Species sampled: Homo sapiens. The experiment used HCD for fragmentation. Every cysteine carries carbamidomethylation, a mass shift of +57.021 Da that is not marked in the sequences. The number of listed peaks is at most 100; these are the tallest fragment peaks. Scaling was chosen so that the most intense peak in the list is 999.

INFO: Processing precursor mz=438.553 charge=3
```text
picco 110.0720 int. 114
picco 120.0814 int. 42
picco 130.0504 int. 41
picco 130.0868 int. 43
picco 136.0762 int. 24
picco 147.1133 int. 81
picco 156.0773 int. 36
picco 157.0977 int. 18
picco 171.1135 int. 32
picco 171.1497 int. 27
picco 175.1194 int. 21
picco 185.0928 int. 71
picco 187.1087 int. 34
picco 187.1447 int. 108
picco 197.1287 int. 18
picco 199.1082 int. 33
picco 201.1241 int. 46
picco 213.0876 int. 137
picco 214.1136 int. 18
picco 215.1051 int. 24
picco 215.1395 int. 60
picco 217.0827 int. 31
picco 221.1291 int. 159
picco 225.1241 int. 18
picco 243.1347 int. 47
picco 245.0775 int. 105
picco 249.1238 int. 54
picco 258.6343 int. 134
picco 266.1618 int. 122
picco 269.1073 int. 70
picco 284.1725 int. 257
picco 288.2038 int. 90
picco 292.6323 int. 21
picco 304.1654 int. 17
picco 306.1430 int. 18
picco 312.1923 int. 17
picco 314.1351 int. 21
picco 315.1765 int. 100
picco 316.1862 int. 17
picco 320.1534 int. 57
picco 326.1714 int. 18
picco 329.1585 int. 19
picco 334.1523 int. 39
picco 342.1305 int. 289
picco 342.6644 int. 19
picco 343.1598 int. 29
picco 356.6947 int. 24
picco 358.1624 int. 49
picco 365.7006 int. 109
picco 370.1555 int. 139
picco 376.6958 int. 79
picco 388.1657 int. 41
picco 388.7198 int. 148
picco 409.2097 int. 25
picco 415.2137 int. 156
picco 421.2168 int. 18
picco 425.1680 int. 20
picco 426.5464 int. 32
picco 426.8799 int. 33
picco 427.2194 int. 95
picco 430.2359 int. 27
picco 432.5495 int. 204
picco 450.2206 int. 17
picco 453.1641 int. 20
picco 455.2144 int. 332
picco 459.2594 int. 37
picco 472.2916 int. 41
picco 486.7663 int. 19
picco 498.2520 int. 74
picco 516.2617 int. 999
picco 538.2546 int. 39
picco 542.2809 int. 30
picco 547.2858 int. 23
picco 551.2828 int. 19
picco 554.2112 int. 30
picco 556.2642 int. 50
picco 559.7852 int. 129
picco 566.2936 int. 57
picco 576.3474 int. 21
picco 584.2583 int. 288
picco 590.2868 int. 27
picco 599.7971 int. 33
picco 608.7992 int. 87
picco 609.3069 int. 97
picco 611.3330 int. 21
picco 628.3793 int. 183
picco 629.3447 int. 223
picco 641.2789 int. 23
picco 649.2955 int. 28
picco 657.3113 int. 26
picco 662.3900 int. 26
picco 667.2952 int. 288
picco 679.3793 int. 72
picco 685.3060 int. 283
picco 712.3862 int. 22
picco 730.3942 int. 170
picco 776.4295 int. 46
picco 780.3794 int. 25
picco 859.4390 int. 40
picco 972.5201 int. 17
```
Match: PDELETITMHK (99%)
Molecular formula: C56H92N14O20S; Matched intensity: 71%; Backbone bonds with an ion: 10 of 10; From protein: UDP-glucose:glycoprotein glucosyltransferase 1 (UGGT1, Q9NYU2); Species: Homo sapiens; Observed mass: 1312.637 Da; Order not shown by the fragments: none
Annotated peaks:
- 516.2617: y4
- 455.2144: b4
- 342.1305: b3
- 584.2583: b5
- 667.2952: b6-H2O
- 685.3060: b6
- 284.1725: y2
- 629.3447: y5
- 432.5495: precursor-H2O+++
- 730.3942: y6
- 415.2137: y3
- 370.1555: int TMH
- 213.0876: b2
- 258.6343: y4++
- 266.1618: y2-H2O
- 110.0720: H immonium
- 365.7006: y6++
- 187.1447: int TI-CO
- 245.0775: int DE
- 315.1765: y5++
- 427.2194: a4
- 608.7992: y10++
- 147.1133: y1
- 498.2520: y4-H2O
- 185.0928: a2
- 269.1073: int MH
- 215.1395: int TI
- 556.2642: a5
- 358.1624: int DEL
- 243.1347: int EL
- 130.0868: y1-NH3
- 859.4390: y7
- 599.7971: y10-H2O++
- 217.0827: int DE-CO
- 542.2809: y9-H2O++
- 657.3113: a6
- 780.3794: b7-H2O
- 356.6947: y6-H2O++
- 712.3862: y6-H2O
- 611.3330: y5-H2O
- 314.1351: a3
- 486.7663: y8++
- 551.2828: y9++
- 225.1241: int EL-H2O
- 421.2168: y7-H2O++
- 197.1287: int TI-H2O
- 972.5201: y8
- 316.1862: int TIT